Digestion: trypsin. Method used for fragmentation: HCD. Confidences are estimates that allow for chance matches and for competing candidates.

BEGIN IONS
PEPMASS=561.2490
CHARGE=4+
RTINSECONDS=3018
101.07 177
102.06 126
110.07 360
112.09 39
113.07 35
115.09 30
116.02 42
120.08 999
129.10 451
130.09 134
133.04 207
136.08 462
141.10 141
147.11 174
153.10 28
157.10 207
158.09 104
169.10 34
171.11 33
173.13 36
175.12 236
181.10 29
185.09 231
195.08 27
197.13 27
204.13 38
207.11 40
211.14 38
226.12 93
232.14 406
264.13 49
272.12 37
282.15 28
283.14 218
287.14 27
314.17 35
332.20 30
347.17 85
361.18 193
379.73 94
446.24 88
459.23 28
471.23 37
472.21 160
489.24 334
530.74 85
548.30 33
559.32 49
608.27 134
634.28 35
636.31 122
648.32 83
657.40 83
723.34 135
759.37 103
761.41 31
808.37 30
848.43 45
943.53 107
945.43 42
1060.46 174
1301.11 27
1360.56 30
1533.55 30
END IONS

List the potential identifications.
YRNLC[Carbamidomethyl]THDPTTC[Carbamidomethyl]SFQEGR, near certain

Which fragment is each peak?
imm(Q) 101.07, imm(E) 102.06, imm(H) 110.07, imm(R-17) 112.09, imm(F) 120.08, imm(C(cam)) 133.04, imm(Y) 136.08, y1-17 158.09, y1 175.12, y3^2 181.10, y2 232.14, y3 361.18, y4-18 471.23, y4-17 472.21, y4 489.24, b8^2 530.74, y5 636.31, y6 723.34, b6 808.37, b7 945.43, b8 1060.46

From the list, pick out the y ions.
y1, y2, y3, y4, y5 and y6.

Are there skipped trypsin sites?
1 skipped, after R2.